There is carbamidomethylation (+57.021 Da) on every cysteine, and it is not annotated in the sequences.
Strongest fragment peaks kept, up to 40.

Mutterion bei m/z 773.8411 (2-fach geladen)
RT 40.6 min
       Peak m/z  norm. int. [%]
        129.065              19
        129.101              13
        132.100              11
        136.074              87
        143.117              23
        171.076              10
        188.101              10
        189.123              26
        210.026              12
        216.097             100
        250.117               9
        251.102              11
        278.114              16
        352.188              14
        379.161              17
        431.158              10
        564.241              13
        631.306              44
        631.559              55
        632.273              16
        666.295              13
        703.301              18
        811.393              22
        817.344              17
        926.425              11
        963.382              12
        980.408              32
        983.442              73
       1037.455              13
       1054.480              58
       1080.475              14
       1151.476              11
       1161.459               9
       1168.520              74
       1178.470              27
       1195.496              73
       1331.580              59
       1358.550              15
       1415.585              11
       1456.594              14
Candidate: TNYNAGDRSTDYGI
Assignment confidence: near certain
Other possibilities: none
Formula: C64H95N19O26 | Calculated monoisotopic mass: 1545.6696 Da | Bond coverage: 10 of 13 | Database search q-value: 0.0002 | Source protein: Lysozyme C (LYZ, P61626) | Residues: 61-74 | Residues the ladder does not order: T1-N2, R8-T10
Peak assignments: 132.100 is y1, 189.123 is y2, 352.188 is y3, 811.393 is y7, 926.425 is y8, 983.442 is y9, 1054.480 is y10, 1168.520 is y11, 1331.580 is y12, 666.295 is y12++, 216.097 is b2, 379.161 is b3, 564.241 is b5, 1080.475 is b10, 1195.496 is b11, 1358.550 is b12, 1415.585 is b13, 1037.455 is y10-NH3, 1178.470 is b11-NH3, 188.101 is a2, 129.065 is internal AG, 250.117 is internal NY-CO, 278.114 is internal NY, 136.074 is Imm-Y

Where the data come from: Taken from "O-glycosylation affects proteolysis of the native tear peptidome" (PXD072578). organism=Homo sapiens. Sample conditions: material: tear fluid; extract: endogenous peptides (10 kDa filtrate). The samples were not digested with a protease. The measurements used Orbitrap Eclipse as the mass spectrometer and HCD for fragmentation.